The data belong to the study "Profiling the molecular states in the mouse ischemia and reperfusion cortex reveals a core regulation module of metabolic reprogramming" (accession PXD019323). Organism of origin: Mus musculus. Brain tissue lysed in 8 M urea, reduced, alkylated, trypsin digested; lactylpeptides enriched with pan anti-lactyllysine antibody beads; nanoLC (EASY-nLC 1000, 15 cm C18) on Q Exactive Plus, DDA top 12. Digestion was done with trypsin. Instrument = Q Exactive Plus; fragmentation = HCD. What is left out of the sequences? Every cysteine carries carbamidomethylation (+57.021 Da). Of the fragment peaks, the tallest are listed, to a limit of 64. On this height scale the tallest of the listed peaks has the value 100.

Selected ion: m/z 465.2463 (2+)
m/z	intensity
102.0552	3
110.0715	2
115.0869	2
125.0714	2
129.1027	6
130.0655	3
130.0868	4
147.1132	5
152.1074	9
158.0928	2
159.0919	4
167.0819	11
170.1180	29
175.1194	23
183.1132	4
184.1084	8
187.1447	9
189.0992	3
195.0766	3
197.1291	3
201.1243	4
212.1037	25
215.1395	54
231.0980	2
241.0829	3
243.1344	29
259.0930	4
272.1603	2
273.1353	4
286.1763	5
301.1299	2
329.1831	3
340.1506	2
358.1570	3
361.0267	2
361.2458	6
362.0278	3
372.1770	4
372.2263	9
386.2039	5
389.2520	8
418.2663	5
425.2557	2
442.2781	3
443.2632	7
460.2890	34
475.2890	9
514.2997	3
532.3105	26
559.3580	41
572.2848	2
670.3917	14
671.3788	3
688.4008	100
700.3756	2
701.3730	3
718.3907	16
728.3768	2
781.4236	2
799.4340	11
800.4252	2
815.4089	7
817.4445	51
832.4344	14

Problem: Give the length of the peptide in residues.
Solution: Residues: 8.

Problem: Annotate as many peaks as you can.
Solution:
129.10: y1-H2O
130.09: y1-NH3
147.11: y1
159.09: W immonium
184.11: a2
195.08: b2-NH3
212.10: b2
361.25: y2
418.27: y3
475.29: y4
532.31: y5
718.39: y6
815.41: y7-NH3
832.43: y7

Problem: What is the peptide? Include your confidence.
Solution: PNWGGGK[hydroxyisobutyryl]K
How sure: 90%

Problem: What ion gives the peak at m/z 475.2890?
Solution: Peak m/z 475.2890 -> y4: the last 4 residues (GGKK), charge 1+.

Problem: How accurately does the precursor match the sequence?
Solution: By calculation the m/z is 465.2456, which means an error of +1.5 ppm.

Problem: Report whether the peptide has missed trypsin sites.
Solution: No missed sites.

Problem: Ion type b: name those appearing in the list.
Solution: b2.